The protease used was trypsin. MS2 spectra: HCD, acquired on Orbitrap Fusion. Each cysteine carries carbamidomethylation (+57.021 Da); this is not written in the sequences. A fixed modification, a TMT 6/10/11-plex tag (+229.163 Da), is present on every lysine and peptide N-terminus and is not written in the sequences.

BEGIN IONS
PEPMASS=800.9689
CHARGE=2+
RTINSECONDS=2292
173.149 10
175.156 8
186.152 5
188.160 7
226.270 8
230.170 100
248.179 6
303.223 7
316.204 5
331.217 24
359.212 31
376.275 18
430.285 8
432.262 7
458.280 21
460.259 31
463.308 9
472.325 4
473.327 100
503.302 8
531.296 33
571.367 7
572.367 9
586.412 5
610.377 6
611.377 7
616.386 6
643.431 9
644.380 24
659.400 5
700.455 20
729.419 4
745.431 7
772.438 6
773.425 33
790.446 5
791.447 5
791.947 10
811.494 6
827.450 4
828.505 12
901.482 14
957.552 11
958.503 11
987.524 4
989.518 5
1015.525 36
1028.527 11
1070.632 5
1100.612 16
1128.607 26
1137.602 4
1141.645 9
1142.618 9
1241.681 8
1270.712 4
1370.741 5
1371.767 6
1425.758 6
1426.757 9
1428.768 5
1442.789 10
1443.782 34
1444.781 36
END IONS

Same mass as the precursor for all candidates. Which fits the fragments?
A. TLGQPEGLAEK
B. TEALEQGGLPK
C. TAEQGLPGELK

Option: B; peptide: TEALEQGGLPK.

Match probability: 0.99
Labelled peaks:
473.327 y2
230.170 whole tag
1015.525 b8
773.425 b5
531.296 b3
460.259 b2
1128.607 b9
331.217 b1
644.380 b4
700.455 y5
376.275 y1
1100.612 a9
901.482 b6
828.505 y6
958.503 b7
957.552 y7
643.431 y4
503.302 a3
745.431 a5
432.262 a2
303.223 a1
616.386 a4
811.494 y6-NH3
1070.632 y8
586.412 y3
987.524 a8
1270.712 y10